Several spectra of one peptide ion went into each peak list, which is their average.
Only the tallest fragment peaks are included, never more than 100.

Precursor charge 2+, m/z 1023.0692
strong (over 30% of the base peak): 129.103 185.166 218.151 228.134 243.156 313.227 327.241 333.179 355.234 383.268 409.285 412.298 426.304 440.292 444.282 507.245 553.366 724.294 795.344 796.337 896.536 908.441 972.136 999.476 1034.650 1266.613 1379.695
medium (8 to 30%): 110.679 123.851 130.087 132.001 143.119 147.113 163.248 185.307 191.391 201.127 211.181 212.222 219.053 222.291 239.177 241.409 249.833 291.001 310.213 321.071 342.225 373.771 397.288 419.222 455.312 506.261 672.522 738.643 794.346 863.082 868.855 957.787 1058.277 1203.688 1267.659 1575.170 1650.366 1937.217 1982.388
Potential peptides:
1) LVLGAVILGSTLLAGC(+57.02)SSN(+0.98)AK (almost certain)
Mods: carbamidomethylation on C16 and deamidation on N19
Theoretical neutral mass: 2044.1238 Da
Source protein: Major outer membrane lipoprotein Lpp (lpp, P69776)
Protein positions: 6-26
Species: Escherichia coli
Order not fixed by the main ion series: L1-G4, A5-V6, G9-L12, G15-C16
Interpreted peaks: 147.113 -> y1 | 218.151 -> y2 | 333.179 -> y3 | 507.245 -> y5 | 724.294 -> y7 | 795.344 -> y8 | 908.441 -> y9 | 1266.613 -> y13 | 1379.695 -> y14 | 383.268 -> b4 | 553.366 -> b6 | 129.103 -> y1-H2O | 130.087 -> y1-NH3 | 201.127 -> y2-NH3 | 185.166 -> a2 | 228.134 -> int(GAV) | 355.234 -> int(LLAG) | 397.288 -> int(AVIL) | 796.337 -> y8 iso1

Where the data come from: Sample organism: Escherichia coli. Acquired with HCD fragmentation.